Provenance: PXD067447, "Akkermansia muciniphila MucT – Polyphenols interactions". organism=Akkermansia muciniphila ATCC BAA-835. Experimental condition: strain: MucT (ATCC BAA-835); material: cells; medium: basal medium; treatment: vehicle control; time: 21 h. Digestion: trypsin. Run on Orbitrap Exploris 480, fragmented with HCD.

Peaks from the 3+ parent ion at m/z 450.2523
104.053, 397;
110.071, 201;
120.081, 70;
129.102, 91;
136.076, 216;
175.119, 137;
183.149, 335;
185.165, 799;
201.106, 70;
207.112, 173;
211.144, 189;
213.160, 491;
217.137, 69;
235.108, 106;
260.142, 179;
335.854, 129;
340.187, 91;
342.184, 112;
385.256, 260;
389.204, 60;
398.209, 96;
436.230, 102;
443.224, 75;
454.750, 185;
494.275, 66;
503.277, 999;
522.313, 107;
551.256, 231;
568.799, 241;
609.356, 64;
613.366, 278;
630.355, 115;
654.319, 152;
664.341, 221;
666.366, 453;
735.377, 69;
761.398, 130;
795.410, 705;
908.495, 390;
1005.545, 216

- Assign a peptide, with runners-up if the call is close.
  #1 VIMPLEGSHPLR (confidence 0.99)

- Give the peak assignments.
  {"y1": 175.119, "y3": 385.256, "y4": 522.313, "y6": 666.366, "y7": 795.410, "y7(2+)": 398.209, "y8": 908.495, "y8(2+)": 454.750, "y9": 1005.545, "y9(2+)": 503.277, "y9(3+)": 335.854, "y10(2+)": 568.799, "b2": 213.160, "y7-18(2+)": 389.204, "y9-18(2+)": 494.275, "a2": 185.165, "internal PL-28": 183.149, "internal PL": 211.144, "internal PLE": 340.187, "internal IMP": 342.184, "immonium M": 104.053, "immonium H": 110.071}